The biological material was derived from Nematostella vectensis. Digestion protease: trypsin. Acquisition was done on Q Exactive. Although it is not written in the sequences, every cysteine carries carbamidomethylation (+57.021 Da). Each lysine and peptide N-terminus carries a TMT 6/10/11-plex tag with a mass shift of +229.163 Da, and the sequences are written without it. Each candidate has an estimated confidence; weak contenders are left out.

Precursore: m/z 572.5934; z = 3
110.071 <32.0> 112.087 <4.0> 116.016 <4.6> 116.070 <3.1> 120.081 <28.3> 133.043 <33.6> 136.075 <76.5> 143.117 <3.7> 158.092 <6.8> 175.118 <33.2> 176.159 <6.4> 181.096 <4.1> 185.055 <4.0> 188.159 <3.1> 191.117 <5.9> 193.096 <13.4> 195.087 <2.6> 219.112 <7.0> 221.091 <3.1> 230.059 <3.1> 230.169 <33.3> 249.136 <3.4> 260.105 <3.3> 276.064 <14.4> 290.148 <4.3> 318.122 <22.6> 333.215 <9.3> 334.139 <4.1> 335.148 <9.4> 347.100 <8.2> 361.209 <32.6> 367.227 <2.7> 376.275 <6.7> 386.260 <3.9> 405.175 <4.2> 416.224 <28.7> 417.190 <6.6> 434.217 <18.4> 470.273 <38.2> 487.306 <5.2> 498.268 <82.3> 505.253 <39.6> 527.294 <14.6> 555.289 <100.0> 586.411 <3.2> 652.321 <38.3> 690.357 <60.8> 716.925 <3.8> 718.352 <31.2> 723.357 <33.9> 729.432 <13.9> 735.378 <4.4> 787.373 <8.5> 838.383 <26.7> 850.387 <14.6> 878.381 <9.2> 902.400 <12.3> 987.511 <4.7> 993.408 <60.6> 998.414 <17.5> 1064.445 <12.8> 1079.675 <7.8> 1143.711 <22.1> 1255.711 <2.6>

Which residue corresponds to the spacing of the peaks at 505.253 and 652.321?
The step is 147.068; phenylalanine (F) has residue mass 147.068 and matches it.

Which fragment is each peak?
ion	m/z
y1+ +R	175.118
y2+ +C	335.148
y3+ +V	434.217
y4+ +A	505.253
y5+ +F	652.321
y6+ +A	723.357
y7+ +D	838.383
y8+ +C	998.414
b1+ +M	361.209
b2+ +H	498.268
b3+ +G	555.289
b4+ +Y	718.352
b5+ +C	878.381
b6+ +D	993.408
b7+ +A	1064.445
y1-NH3+	158.092
y2-NH3+	318.122
y3-NH3+	417.190
a1+	333.215
a2+	470.273
a3+	527.294
a4+	690.357
a5+	850.387
int AF-CO	191.117
int GY-CO	193.096
int HG	195.087
int AF	219.112
int GY	221.091
int VC	260.105
int CD	276.064
int AFA	290.148
int DAF	334.139
int CDA	347.100
int DAFA	405.175
immonium H	110.071
immonium R-NH3	112.087
immonium F	120.081
immonium C(cam)	133.043
immonium Y	136.075
whole tag	230.169

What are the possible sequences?
MHGYCDAFAVCR (prob. 99%)

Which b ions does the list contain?
b1, b2, b3, b4, b5, b6 and b7.